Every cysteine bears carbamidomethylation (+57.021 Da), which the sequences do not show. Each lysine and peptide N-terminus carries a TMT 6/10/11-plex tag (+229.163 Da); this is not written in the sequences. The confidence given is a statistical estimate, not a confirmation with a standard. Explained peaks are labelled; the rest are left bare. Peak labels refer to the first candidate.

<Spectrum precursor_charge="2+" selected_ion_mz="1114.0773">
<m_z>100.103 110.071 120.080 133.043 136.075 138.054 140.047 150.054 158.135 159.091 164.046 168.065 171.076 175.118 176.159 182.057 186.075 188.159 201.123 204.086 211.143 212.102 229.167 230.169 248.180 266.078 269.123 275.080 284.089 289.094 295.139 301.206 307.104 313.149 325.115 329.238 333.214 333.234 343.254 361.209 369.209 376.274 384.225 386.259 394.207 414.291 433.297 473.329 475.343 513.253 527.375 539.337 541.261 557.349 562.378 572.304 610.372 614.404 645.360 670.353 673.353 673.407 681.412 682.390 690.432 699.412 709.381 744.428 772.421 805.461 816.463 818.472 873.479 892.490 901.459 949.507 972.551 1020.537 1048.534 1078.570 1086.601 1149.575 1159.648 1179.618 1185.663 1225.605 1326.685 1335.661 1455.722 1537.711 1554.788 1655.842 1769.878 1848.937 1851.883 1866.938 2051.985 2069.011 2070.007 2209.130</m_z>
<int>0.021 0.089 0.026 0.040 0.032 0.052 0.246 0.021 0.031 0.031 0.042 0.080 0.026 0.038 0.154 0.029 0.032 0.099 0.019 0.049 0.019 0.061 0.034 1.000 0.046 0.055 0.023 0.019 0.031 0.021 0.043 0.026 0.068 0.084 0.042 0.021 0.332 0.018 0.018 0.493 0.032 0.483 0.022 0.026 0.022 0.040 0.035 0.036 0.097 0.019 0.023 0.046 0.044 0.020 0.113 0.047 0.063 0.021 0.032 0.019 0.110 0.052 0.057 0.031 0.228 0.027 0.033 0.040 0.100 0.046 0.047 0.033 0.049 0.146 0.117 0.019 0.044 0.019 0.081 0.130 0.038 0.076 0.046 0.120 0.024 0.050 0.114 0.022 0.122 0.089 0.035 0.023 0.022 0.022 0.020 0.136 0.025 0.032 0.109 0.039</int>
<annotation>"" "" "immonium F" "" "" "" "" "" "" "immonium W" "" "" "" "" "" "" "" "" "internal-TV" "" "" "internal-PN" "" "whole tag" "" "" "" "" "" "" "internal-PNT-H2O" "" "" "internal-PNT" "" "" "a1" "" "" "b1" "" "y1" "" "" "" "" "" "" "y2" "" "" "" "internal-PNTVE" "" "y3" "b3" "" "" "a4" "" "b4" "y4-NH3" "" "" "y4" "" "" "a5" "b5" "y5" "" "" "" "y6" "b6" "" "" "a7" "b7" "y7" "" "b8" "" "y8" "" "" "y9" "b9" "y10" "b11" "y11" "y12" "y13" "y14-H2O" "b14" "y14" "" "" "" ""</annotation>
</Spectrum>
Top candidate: MPNTVEFTWSDQSVK
P(correct): 99%
Calculated monoisotopic mass: 2226.1396 Da; Bond coverage: 14 of 14; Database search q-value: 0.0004; Stretches of unproven order: none

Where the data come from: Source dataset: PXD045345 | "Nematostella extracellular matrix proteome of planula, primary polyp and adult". Sample from Nematostella vectensis. Experimental condition: material: decellularized mesoglea (extracellular matrix). Digested with trypsin. The mass spectrometer used for acquisition was Q Exactive.